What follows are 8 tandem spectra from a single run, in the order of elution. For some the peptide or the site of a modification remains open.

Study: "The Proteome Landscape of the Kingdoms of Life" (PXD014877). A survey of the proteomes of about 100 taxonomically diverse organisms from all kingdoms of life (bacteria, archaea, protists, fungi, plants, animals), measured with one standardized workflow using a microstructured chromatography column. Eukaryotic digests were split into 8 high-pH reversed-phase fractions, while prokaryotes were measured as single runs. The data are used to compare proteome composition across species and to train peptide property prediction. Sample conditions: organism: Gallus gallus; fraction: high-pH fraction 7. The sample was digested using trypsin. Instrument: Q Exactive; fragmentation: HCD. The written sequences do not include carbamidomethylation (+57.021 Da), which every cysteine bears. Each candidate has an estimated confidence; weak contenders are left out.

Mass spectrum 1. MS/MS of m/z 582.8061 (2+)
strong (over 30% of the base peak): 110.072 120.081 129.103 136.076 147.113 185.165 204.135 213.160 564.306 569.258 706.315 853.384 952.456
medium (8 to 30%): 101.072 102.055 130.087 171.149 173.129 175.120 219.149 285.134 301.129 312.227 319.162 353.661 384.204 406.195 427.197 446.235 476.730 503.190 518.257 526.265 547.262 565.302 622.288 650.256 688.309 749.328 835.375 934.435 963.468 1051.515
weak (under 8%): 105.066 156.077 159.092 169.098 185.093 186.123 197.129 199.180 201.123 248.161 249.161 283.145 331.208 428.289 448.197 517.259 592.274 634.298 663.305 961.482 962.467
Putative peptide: IVVFHYSDGK
Est. probability: 99%
Modified residues: none; Bonds covered: 9 of 9
Peak identities:
* 147.11 = y1
* 204.14 = y2
* 319.16 = y3
* 406.20 = y4
* 569.26 = y5
* 285.13 = y5++
* 706.32 = y6
* 353.66 = y6++
* 853.38 = y7
* 427.20 = y7++
* 952.46 = y8
* 476.73 = y8++
* 1051.52 = y9
* 526.27 = y9++
* 213.16 = b2
* 312.23 = b3
* 961.48 = b8
* 129.10 = y1-H2O
* 130.09 = y1-NH3
* 186.12 = y2-H2O
* 688.31 = y6-H2O
* 835.38 = y7-H2O
* 934.44 = y8-H2O
* 517.26 = y9-H2O++
* 185.17 = a2
* 301.13 = HY internal
* 384.20 = VFH internal
* 448.20 = FHY internal
* 503.19 = HYSD internal
* 110.07 = H immonium
* 120.08 = F immonium
* 136.08 = Y immonium

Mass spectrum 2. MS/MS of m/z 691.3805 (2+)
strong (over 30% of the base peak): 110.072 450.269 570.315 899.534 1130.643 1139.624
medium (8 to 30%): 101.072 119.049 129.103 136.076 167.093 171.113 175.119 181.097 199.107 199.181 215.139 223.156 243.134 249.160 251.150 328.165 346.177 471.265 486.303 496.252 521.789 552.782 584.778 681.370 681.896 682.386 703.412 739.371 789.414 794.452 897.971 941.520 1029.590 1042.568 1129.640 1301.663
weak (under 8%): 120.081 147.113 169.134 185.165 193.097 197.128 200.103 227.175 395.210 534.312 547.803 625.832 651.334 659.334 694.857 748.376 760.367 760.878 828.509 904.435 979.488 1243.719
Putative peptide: unidentified

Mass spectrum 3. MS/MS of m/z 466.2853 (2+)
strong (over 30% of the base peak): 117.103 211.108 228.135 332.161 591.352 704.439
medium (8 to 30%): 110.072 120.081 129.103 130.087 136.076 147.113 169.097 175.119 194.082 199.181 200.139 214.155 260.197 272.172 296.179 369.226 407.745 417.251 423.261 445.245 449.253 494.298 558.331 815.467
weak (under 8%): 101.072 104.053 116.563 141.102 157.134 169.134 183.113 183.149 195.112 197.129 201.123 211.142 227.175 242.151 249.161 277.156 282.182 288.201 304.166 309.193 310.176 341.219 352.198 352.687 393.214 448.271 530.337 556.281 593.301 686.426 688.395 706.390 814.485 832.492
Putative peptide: VQLPAYLK
Est. probability: 99%
Modified residues: none; Bonds covered: 7 of 7
Peak identities:
* 147.11 = y1
* 260.20 = y2
* 423.26 = y3
* 494.30 = y4
* 591.35 = y5
* 296.18 = y5++
* 704.44 = y6
* 832.49 = y7
* 228.14 = b2
* 341.22 = b3
* 129.10 = y1-H2O
* 130.09 = y1-NH3
* 815.47 = y7-NH3
* 211.11 = b2-NH3
* 200.14 = a2
* 141.10 = PA-CO internal
* 169.10 = PA internal
* 214.16 = QL-CO internal
* 242.15 = QL internal
* 249.16 = YL-CO internal
* 277.16 = YL internal
* 282.18 = LPA internal
* 332.16 = PAY internal
* 445.25 = LPAY internal
* 101.07 = Q immonium
* 136.08 = Y immonium

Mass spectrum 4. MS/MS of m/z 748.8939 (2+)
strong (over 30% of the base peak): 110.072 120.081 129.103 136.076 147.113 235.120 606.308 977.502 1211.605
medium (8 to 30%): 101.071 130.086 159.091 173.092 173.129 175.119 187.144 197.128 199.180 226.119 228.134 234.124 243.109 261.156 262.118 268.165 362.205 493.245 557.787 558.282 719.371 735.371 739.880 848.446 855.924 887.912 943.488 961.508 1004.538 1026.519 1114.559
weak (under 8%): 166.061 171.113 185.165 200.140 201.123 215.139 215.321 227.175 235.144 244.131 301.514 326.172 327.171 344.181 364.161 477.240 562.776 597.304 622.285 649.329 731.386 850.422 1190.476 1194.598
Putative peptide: unidentified

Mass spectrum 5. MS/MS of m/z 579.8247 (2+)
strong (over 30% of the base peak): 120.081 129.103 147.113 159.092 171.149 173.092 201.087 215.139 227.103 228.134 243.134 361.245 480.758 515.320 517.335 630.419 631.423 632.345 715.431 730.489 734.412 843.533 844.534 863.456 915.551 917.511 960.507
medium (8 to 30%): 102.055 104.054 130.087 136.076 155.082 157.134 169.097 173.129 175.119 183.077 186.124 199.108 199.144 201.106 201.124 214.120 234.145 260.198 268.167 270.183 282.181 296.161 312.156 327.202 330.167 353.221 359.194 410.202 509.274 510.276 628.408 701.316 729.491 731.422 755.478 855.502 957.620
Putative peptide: VVPEMTEILK
Est. probability: 60%
Competing matches: VVPEMTELLK (prob. 20%); something else (prob. 20%)
The I/L forms fit the peaks equally well.
Peak identities for the leading candidate:
* 147.11 = y1
* 260.20 = y2
* 734.41 = y6
* 863.46 = y7
* 960.51 = y8
* 480.76 = y8++
* 199.14 = b2
* 129.10 = y1-H2O
* 130.09 = y1-NH3
* 359.19 = y6-NH3++
* 171.15 = a2
* 102.06 = E immonium
* 104.05 = M immonium
Probably mixed in: EAINVIGVTLK/2 at m/z 578.85, with b2 201.09, y3 361.25, y5 517.34, y6 630.42, y7 729.49, y8 843.53

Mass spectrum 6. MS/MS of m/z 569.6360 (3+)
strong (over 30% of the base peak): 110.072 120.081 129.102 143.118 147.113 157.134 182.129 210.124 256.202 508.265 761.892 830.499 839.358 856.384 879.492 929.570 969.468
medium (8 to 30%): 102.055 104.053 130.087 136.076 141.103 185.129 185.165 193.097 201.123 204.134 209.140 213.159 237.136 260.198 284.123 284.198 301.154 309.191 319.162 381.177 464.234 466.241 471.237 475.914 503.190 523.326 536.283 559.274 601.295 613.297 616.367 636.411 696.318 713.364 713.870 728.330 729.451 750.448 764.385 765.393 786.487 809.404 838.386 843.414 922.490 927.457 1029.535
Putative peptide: no confident match

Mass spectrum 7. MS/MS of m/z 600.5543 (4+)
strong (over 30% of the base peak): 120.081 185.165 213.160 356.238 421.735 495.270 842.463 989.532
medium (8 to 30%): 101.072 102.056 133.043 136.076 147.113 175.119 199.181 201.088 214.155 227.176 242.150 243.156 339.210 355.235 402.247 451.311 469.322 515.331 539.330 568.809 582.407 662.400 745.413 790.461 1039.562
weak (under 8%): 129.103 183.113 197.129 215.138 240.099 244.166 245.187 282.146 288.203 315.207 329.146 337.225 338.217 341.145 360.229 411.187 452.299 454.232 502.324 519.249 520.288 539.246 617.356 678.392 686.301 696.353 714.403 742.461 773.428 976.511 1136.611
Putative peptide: IEEFLEQTLCPPTYPHLSPK
Est. probability: 90%
Modified residues: only the fixed ones; Bonds covered: 6 of 19
Peak identities:
* 147.11 = y1
* 244.17 = y2
* 678.39 = y6
* 1039.56 = y9
* 520.29 = y9++
* 1136.61 = y10
* 568.81 = y10++
* 519.25 = b4
* 129.10 = y1-H2O
* 696.35 = y12-H2O++
* 215.14 = a2
* 101.07 = Q immonium
* 102.06 = E immonium
* 120.08 = F immonium
* 133.04 = C(cam) immonium
* 136.08 = Y immonium

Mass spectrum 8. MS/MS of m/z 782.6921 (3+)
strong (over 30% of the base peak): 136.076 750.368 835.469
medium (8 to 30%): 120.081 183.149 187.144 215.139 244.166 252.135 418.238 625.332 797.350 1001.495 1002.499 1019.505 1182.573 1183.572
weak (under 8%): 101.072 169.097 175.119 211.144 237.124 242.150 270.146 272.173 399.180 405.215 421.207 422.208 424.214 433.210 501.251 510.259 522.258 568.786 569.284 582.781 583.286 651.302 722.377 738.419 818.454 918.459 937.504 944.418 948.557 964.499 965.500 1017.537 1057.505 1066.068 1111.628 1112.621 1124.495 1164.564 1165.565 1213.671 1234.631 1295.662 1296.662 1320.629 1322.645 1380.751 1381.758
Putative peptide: IQYYQTDETFIFPYDMGSK
Est. probability: 90%
Modified residues: none; Bonds covered: 6 of 18
Peak identities:
* 422.21 = y4
* 797.35 = y7
* 399.18 = y7++
* 944.42 = y8
* 1057.51 = y9
* 242.15 = b2
* 405.22 = b3
* 1124.50 = b9-H2O
* 101.07 = Q immonium
* 120.08 = F immonium
* 136.08 = Y immonium
Probably mixed in: TIPPPETEVPATYIPISVTYR/3 at m/z 782.08, with y1 175.12, b2 215.14, y5 625.33, y6 738.42, y7 835.47, y8 948.56, b9 964.50, y12 1380.75